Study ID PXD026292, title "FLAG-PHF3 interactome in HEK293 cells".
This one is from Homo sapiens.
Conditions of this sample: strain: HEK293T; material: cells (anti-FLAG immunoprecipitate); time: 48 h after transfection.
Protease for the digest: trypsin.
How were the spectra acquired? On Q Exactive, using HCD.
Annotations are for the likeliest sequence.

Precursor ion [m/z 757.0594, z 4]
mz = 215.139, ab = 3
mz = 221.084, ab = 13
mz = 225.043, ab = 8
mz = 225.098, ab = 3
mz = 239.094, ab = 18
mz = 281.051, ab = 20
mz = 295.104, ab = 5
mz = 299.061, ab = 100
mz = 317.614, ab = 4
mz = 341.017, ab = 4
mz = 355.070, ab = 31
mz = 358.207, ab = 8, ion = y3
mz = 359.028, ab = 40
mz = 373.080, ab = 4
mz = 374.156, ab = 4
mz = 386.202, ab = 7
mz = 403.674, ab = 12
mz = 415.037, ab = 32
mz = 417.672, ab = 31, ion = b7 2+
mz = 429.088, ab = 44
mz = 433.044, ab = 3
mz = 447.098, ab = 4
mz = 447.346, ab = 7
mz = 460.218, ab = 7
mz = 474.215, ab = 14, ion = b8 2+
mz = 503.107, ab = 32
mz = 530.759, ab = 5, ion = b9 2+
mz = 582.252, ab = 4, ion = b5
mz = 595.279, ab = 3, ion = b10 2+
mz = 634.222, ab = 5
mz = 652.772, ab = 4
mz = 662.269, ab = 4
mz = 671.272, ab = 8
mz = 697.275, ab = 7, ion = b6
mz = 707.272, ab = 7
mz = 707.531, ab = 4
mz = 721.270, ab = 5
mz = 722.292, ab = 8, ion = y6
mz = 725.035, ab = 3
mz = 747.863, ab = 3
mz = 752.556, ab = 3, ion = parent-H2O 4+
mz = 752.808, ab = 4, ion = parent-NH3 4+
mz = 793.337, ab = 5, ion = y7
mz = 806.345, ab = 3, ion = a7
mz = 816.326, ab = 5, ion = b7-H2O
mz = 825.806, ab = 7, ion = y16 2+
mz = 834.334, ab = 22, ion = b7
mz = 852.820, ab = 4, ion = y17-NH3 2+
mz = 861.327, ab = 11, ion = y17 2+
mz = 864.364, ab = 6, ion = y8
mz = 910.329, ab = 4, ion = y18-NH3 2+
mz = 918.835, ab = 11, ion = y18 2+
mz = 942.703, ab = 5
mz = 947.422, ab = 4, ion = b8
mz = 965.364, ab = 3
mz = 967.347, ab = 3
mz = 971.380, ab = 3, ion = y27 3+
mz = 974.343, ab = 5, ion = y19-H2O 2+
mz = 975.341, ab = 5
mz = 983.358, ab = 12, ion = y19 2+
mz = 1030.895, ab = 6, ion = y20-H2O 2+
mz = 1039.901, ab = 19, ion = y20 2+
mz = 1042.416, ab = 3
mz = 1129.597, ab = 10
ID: LSHEDDHILEDAGSSDISSDAAC[+45.9877]TNPNK + a potassium ion in place of a proton (+37.956 Da) (site open)
Confidence: 40%
Observed mass: 3024.208 Da